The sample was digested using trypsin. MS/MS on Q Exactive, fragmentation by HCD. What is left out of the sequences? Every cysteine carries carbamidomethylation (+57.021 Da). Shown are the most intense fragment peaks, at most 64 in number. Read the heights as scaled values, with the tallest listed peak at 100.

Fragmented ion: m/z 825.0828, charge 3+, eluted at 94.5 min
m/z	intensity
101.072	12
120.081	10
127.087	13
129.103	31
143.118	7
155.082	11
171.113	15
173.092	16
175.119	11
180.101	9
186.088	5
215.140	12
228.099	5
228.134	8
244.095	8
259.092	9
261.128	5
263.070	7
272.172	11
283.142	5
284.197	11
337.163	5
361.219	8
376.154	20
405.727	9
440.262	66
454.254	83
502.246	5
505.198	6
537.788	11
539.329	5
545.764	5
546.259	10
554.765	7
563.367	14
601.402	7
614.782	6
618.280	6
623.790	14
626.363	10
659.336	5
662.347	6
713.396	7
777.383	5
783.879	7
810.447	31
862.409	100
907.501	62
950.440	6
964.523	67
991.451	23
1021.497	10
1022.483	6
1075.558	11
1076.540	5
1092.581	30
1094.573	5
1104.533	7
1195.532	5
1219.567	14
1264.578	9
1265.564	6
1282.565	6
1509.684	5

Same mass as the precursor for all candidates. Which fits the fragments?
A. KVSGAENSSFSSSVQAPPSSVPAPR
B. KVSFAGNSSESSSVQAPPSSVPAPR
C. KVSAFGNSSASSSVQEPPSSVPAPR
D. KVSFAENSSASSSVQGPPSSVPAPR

Choose D, KVSFAENSSASSSVQGPPSSVPAPR. Looking at matched b and y ions, we get 11 for A, 11 for B, 11 for C and 16 for D.

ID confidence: confident, 99%
Fragment annotation: 101.072: imm. Q | 120.081: imm. F | 127.087: GP-CO internal | 155.082: GP internal | 175.119: y_1+ | 186.088: QG internal | 228.134: VQ internal | 244.095: EN internal | 272.172: y_2+ | 283.142: QGP internal | 405.727: y_8++ | 440.262: y_4+ | 454.254: y_9++ | 502.246: b_10-H2O++ | 537.788: y_11-H2O++ | 539.329: y_5+ | 545.764: b_11-H2O++ | 546.259: b_11-NH3++ | 554.765: b_11++ | 626.363: y_6+ | 662.347: b_6+ | 713.396: y_7+ | 783.879: b_16++ | 810.447: y_8+ | 907.501: y_9+ | 964.523: y_10+ | 1021.497: b_10+ | 1075.558: y_11-NH3+ | 1092.581: y_11+ | 1264.578: b_13-H2O+ | 1265.564: b_13-NH3+